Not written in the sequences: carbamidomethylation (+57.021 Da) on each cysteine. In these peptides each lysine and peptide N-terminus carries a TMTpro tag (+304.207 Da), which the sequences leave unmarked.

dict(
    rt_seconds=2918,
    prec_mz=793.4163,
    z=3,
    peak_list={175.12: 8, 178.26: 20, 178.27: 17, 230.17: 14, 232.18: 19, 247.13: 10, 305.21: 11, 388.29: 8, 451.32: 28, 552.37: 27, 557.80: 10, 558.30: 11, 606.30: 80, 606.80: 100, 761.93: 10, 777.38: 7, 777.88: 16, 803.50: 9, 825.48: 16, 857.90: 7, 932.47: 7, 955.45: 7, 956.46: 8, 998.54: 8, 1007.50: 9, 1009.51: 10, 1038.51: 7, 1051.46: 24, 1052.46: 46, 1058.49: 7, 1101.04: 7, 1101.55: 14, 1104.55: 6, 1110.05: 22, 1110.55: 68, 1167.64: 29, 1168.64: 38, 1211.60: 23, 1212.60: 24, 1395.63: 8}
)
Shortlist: {"GSSQREFN(+0.98)GLGDCLTK": "70%", "something unlisted": "30%"}
Precursor neutral mass: 2377.227 Da
Marked peaks:
451.32,y1
552.37,y2
825.48,y4
1167.64,y8
1211.60,b8
606.30,b8(2+)
777.38,b12(2+)
932.47,b6-NH3
955.45,b15-H2O(2+)
305.21,whole tag
606.80,b8(2+) isotope
1168.64,y8 isotope
1212.60,b8 isotope

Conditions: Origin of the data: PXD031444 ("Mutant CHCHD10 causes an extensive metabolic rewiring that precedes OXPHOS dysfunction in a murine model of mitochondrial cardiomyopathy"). The material is from Mus musculus. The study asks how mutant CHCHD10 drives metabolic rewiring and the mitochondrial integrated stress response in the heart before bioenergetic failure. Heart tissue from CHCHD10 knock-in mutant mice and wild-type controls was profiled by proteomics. The peptides come from proteins digested with trypsin. Data were collected with HCD fragmentation on Orbitrap Fusion Lumos.